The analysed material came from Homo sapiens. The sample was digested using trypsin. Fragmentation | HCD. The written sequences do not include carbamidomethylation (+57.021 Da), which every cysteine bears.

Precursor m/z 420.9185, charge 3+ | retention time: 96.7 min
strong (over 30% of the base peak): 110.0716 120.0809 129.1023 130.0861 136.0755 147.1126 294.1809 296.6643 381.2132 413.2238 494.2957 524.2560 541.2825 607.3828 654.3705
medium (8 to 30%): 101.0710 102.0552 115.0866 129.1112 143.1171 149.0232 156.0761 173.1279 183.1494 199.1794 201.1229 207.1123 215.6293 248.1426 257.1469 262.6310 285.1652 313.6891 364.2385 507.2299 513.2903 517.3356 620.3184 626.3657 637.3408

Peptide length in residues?
Its length is 10 residues.

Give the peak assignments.
ion	m/z
y1 +K	147.1126
y2 +F	294.1809
y3 +S	381.2132
y4 +L	494.2957
y5 +L	607.3828
b2 +QR	285.1652
b3 +Q	413.2238
b3²⁺	207.1123
b4 +Q	541.2825
b5 +I	654.3705
y1-H2O	129.1023
y1-NH3	130.0861
b4-NH3	524.2560
b4-NH3²⁺	262.6310
b5-NH3	637.3408
a1	101.0710
a4	513.2903
internal-LS-CO	173.1279
internal-LS	201.1229
immonium F	120.0809

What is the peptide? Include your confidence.
QRQQILLSFK
Certainty: 99%